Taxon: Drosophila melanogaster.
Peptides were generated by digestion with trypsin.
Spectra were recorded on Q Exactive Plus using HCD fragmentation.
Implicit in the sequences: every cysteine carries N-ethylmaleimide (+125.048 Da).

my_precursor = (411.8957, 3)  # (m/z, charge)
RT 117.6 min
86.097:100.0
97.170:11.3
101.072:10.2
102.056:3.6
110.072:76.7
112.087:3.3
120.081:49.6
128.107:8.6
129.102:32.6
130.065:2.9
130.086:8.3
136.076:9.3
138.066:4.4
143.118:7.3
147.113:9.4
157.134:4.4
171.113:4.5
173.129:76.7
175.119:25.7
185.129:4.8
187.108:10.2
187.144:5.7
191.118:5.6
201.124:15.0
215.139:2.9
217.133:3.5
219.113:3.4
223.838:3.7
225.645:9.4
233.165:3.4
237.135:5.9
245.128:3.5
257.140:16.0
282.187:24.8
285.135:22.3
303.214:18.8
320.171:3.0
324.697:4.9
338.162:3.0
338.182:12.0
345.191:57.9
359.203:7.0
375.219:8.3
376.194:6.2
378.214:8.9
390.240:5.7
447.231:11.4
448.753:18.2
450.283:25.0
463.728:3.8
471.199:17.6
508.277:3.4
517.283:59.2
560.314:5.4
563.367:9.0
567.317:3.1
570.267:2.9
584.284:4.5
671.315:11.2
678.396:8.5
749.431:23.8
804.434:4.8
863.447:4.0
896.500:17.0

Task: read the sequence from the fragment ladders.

The precursor m/z of 411.8957 at charge 3+ translates to a neutral mass of 1232.665 Da.

The y ions, taken from the C-terminus, build up from water plus a proton (19.018):
y1 175.119: +156.101 = R
y2 303.214: +128.095 = K
y3 450.283: +147.069 = F
y4 563.367: +113.084 = L/I
y5 678.396: +115.029 = D
y6 749.431: +71.035 = A
y7 896.500: +147.069 = F
From the final y ion to the full peptide (MH+): 337.17 = a gap that this step does not resolve

b fragments, read from the N-terminus, starting with one proton (1.007):
b2 201.124: +200.117 = possibly L/I + S, or T + V (order not shown)
b3 338.182: +137.058 = H
b ion 671.315: +333.133 = possibly F + W, or M(+15.99) + W (order not shown)

Partial sequence: {200.117}HFADLFKR. Mass does not tell L from I, so L stands for either.

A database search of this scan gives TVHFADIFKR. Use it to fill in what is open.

TV weighs 200.116, for the gap of 200.117.
Whole peptide: calculated 1232.667 Da, measured 1232.665.

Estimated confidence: 0.99
Ions assigned:
86.097 imm L/I
110.072 imm H
112.087 imm R-NH3
120.081 imm F
173.129 a2+
175.119 y1+
191.118 internal FA-CO
201.124 b2+
217.133 y3-NH3++
219.113 internal FA
225.645 y3++
237.135 internal VH
257.140 internal HF-CO
282.187 y4++
285.135 internal HF
303.214 y2+
320.171 b3-H2O+
338.182 b3+
345.191 y8+++
375.219 y6++
378.214 y9+++
448.753 y7++
450.283 y3+
471.199 internal HFAD
508.277 y8-H2O++
517.283 y8++
563.367 y4+
671.315 b6+
678.396 y5+
749.431 y6+
896.500 y7+